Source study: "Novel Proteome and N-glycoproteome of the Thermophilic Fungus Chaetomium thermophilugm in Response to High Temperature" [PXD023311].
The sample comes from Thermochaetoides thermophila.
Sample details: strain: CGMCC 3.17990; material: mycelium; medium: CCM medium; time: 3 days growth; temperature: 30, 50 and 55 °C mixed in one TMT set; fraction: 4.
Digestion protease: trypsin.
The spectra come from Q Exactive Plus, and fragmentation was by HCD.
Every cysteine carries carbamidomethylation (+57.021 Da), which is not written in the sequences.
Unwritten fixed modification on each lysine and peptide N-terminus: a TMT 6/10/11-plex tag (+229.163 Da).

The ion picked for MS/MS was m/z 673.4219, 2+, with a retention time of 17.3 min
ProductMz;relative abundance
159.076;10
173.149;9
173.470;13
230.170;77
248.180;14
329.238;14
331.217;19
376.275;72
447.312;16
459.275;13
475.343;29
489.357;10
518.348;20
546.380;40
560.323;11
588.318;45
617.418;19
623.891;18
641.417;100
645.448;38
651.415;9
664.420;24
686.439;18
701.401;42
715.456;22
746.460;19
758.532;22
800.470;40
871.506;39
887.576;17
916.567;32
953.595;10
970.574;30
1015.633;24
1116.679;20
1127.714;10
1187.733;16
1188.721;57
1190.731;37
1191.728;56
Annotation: 230.17 is cleaved tag | 331.22 is b1+ | 376.28 is y1+ | 459.28 is b2+ | 475.34 is y2+ | 546.38 is y3+ | 560.32 is a3+ | 588.32 is b3+ | 645.45 is y4+ | 664.42 is precursor-H2O++ | 701.40 is b4+ | 758.53 is y5+ | 800.47 is b5+ | 871.51 is b6+ | 887.58 is y6+ | 970.57 is b7+ | 1015.63 is y7+
Shortlist:
  TQEIVAVK, very high
Calculated monoisotopic mass: 1344.8382 Da; Intensity explained: 52%; Bond coverage: 7 of 7; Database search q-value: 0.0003; Order not shown by the fragments: none